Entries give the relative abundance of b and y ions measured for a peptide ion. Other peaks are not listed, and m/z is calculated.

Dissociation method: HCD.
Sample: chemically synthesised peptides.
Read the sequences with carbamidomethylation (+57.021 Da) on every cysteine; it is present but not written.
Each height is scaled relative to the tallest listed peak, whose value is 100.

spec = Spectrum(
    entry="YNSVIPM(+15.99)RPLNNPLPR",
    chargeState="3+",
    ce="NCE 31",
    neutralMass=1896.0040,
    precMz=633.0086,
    msms=[(272.172, 3, "y2"), (278.114, 26, "b2"), (365.146, 10, "b3"), (464.214, 3, "b4"), (482.309, 3, "y4"), (538.820, 1, "y9++"), (660.864, 100, "y11++"), (717.406, 35, "y12++"), (766.940, 16, "y13++"), (810.456, 39, "y14++"), (867.478, 13, "y15++"), (920.531, 8, "y8")]
)

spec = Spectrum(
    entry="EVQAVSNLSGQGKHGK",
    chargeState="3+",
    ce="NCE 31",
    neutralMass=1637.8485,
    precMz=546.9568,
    msms=[(147.113, 7, "y1"), (229.118, 11, "b2"), (356.198, 2, "y7++"), (357.177, 6, "b3"), (399.714, 7, "y8++"), (428.214, 4, "b4"), (456.257, 8, "y9++"), (469.288, 3, "y4"), (513.278, 16, "y10++"), (526.310, 7, "y5"), (527.282, 2, "b5"), (556.794, 100, "y11++"), (606.328, 55, "y12++"), (641.847, 81, "y13++"), (654.368, 1, "y6"), (705.876, 46, "y14++"), (711.390, 17, "y7"), (728.357, 2, "b7"), (798.422, 34, "y8"), (911.506, 8, "y9"), (1025.549, 4, "y10"), (1112.581, 9, "y11"), (1211.649, 2, "y12")]
)

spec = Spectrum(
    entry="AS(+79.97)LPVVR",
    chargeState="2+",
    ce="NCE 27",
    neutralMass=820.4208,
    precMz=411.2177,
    msms=[(175.119, 4, "y1"), (235.658, 44, "y4++"), (239.043, 2, "b2"), (274.187, 3, "y2"), (373.256, 6, "y3"), (470.309, 100, "y4"), (583.393, 5, "y5")]
)

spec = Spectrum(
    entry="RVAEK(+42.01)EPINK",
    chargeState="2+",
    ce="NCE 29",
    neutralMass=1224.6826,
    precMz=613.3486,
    msms=[(147.113, 18, "y1"), (256.177, 2, "b2"), (261.156, 66, "y2"), (313.685, 6, "b5++"), (327.214, 4, "b3"), (374.240, 3, "y3"), (378.206, 16, "b6++"), (426.732, 20, "b7++"), (456.257, 10, "b4"), (471.293, 36, "y4"), (483.274, 2, "b8++"), (540.296, 1, "b9++"), (600.335, 2, "y5"), (626.362, 16, "b5"), (755.405, 100, "b6"), (770.441, 4, "y6"), (852.457, 3, "b7"), (965.541, 58, "b8"), (970.520, 1, "y8"), (1069.589, 2, "y9"), (1079.584, 20, "b9")]
)

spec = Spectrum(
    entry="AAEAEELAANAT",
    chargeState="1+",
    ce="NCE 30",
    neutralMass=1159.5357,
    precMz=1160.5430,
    msms=[(143.081, 15, "b2"), (272.124, 53, "b3"), (343.161, 40, "b4"), (472.204, 47, "b5"), (601.246, 94, "b6"), (714.330, 100, "b7"), (785.368, 89, "b8"), (856.405, 28, "b9"), (970.448, 12, "b10"), (1041.485, 43, "b11")]
)

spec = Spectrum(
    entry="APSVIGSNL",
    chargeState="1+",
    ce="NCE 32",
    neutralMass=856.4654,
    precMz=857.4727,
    msms=[(169.097, 13, "b2"), (246.145, 10, "y2"), (256.129, 43, "b3"), (333.177, 7, "y3"), (355.198, 100, "b4"), (390.198, 10, "y4"), (468.282, 40, "b5"), (503.282, 29, "y5"), (525.303, 15, "b6"), (602.351, 6, "y6"), (612.335, 9, "b7"), (689.383, 2, "y7"), (726.378, 9, "b8"), (786.436, 9, "y8")]
)

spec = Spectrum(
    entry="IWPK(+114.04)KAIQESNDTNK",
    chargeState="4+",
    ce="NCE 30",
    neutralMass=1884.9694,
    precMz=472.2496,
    msms=[(147.113, 30, "y1"), (261.156, 33, "y2"), (300.171, 100, "b2"), (362.203, 45, "y3"), (477.230, 58, "y4"), (529.609, 18, "y13+++"), (540.322, 5, "b8++"), (591.273, 85, "y5"), (678.305, 53, "y6"), (807.348, 24, "y7"), (935.406, 5, "y8")]
)

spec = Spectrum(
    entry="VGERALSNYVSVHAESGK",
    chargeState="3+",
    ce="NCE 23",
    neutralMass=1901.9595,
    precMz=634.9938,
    msms=[(495.754, 33, "b9++"), (628.305, 33, "y6"), (814.405, 100, "y8"), (990.500, 33, "b9")]
)

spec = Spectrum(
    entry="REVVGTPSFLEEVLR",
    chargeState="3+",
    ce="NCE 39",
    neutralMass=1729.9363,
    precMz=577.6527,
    msms=[(175.119, 62, "y1"), (286.151, 9, "b2"), (288.203, 14, "y2"), (385.219, 13, "b3"), (387.271, 23, "y3"), (484.288, 21, "b4"), (516.314, 50, "y4"), (541.309, 37, "b5"), (624.335, 45, "y11++"), (642.357, 70, "b6"), (645.357, 100, "y5"), (758.441, 72, "y6"), (826.442, 25, "b8"), (905.509, 39, "y7"), (973.510, 16, "b9"), (992.541, 44, "y8"), (1089.594, 15, "y9"), (1344.679, 3, "b12")]
)

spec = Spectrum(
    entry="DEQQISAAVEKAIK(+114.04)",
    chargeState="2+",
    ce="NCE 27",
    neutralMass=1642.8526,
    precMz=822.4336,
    msms=[(245.077, 8, "b2"), (261.156, 40, "y1"), (373.135, 18, "b3"), (374.240, 12, "y2"), (445.277, 6, "y3"), (501.194, 43, "b4"), (573.372, 12, "y4"), (614.278, 23, "b5"), (635.817, 2, "b12++"), (636.370, 2, "y11++"), (700.399, 4, "y12++"), (701.310, 5, "b6"), (702.414, 16, "y5"), (764.920, 7, "y13++"), (772.347, 3, "b7"), (801.483, 16, "y6"), (843.384, 7, "b8"), (872.520, 26, "y7"), (942.453, 5, "b9"), (943.557, 20, "y8"), (1030.589, 100, "y9"), (1071.495, 3, "b10"), (1143.673, 24, "y10"), (1270.627, 9, "b12"), (1271.732, 8, "y11"), (1383.711, 19, "b13")]
)